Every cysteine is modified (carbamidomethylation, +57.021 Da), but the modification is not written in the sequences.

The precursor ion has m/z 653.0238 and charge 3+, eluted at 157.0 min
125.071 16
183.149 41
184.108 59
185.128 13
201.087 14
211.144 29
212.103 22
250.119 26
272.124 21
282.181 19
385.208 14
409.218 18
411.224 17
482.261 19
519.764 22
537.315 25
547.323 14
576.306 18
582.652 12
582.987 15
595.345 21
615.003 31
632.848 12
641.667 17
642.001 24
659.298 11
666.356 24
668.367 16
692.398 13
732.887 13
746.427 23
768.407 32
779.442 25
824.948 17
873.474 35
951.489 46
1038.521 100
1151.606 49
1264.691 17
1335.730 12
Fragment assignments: 409.218 [y3] | 537.315 [y4] | 666.356 [y5] | 779.442 [y6] | 951.489 [y8] | 1038.521 [y9] | 519.764 [y9^2] | 1151.606 [y10] | 576.306 [y10^2] | 1264.691 [y11] | 632.848 [y11^2] | 1335.730 [y12] | 668.367 [y12^2] | 732.887 [y13^2] | 768.407 [y14^2] | 824.948 [y15^2] | 873.474 [y16^2] | 582.652 [y16^3] | 615.003 [y17^3] | 212.103 [b2] | 184.108 [a2] | 183.149 [internal PL-CO] | 185.128 [internal LA] | 201.087 [internal AE] | 211.144 [internal PL] | 272.124 [internal AEA] | 282.181 [internal PLA] | 385.208 [internal LAEA] | 411.224 [internal PLAE] | 482.261 [internal PLAEA] | 595.345 [internal PLAEAL] | 582.987 [y16^3 isotope]
First choice: NPPLAEALLSGDLEKFSR (90%)
Modified residues: none; Molecular formula: C87H141N23O28; Monoisotopic mass: 1956.0316 Da; Precursor mass error: +9.2 ppm; Intensity explained: 85%; Cleavages seen: 14 of 17; Protein match: Protein DDI1 homolog 2 (DDI2, Q5TDH0); Residues: 156-173; Precursor neutral mass: 1956.050 Da; Order not fixed by the main ion series: G11-D12, F16-R18

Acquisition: The sample was prepared from Homo sapiens. The sample: material: prostate tissue, FFPE radical prostatectomy; extract: whole cell protein extract, FASP digest; method: super-SILAC spike-in, SAX fractionation, Q Exactive. Proteins were proteolysed with trypsin. Method used for fragmentation: HCD.